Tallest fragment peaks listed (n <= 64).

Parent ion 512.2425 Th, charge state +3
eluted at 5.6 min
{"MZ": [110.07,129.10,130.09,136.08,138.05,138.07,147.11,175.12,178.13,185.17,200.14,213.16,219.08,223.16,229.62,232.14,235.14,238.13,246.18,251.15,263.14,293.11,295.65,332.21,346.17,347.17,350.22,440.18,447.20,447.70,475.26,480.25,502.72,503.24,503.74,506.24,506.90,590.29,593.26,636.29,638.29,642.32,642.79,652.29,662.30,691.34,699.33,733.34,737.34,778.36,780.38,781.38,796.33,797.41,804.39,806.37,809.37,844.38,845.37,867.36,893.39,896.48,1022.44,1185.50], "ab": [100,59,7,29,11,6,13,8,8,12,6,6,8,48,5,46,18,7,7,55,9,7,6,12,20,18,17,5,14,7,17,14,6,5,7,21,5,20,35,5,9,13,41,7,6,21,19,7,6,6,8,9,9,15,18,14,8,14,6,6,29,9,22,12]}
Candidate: HLVYESDTDKDGR
Match confidence: 99%
Chemical formula: C64H99N19O25; Error: -0.2 ppm; Bond coverage: 12 of 12; Organism: Scophthalmus maximus
Assigned peaks: imm H = 110.07 | imm Y = 136.08 | y1 = 175.12 | internal-LV-CO = 185.17 | internal-LV = 213.16 | a2 = 223.16 | y4-NH3++ = 229.62 | y2 = 232.14 | internal-VY-CO = 235.14 | y4++ = 238.13 | b2 = 251.15 | internal-VY = 263.14 | internal-YE = 293.11 | y5++ = 295.65 | b3-H2O = 332.21 | y6++ = 346.17 | y3 = 347.17 | b3 = 350.22 | y8++ = 447.20 | y4 = 475.26 | y9-H2O++ = 502.72 | prec-H2O+++ = 506.24 | y5 = 590.29 | y10++ = 593.26 | b5 = 642.32 | y11++ = 642.79 | b11++ = 652.29 | y6 = 691.34 | y12++ = 699.33 | y7 = 806.37 | b7 = 844.38 | y8 = 893.39 | y9 = 1022.44 | y10 = 1185.50

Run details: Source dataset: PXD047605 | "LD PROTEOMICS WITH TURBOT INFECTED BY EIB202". In terms of species, the sample is from Scophthalmus maximus. Conditions of this sample: material: liver lipid droplets; time: 48 hours post-injection; treatment: PBS injection (control). Digestion enzyme: trypsin. These are HCD spectra acquired on Q Exactive HF.